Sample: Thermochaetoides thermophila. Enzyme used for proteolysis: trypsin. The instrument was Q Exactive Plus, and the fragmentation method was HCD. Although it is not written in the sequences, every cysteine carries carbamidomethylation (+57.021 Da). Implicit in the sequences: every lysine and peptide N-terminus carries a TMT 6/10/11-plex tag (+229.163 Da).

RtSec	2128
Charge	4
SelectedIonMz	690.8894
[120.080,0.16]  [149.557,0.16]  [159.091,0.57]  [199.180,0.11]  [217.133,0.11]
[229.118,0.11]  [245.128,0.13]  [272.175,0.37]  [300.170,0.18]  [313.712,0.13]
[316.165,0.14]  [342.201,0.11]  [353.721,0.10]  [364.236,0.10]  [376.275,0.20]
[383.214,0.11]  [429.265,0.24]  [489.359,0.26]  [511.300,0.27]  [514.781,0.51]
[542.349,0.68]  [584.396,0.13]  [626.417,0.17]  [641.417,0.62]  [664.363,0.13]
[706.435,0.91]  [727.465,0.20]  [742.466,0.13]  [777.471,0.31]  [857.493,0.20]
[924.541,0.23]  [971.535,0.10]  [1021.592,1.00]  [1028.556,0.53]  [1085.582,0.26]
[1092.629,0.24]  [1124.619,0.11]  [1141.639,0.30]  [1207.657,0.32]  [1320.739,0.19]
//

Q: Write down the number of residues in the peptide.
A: 24 residues long.

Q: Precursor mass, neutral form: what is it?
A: 2759.528 Da, the result of (m/z minus 1.00728) times 4.

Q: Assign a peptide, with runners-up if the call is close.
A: AGALVTDNGLWIIDAPFAPLLHAR
Match probability: 99%

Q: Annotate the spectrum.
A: 120.080 is Imm-F; 159.091 is Imm-W; 217.133 is internal-PF-CO; 229.118 is internal-ID; 245.128 is internal-PF; 272.175 is internal-LW-CO; 300.170 is internal-LW; 316.165 is internal-APF; 342.201 is internal-IID; 353.721 is y6^2+; 364.236 is internal-LLH; 383.214 is y3; 429.265 is b3; 511.300 is y9^2+; 542.349 is b4; 641.417 is b5; 706.435 is y6; 742.466 is b6; 777.471 is y7; 857.493 is b7; 924.541 is y8; 971.535 is b8; 1021.592 is y9; 1028.556 is b9; 1092.629 is y10; 1124.619 is b10-NH3; 1141.639 is b10; 1207.657 is y11; 1320.739 is y12

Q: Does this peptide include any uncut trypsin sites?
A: No.

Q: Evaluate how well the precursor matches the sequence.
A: theoretical_mz=690.8904; error=-1.5 ppm.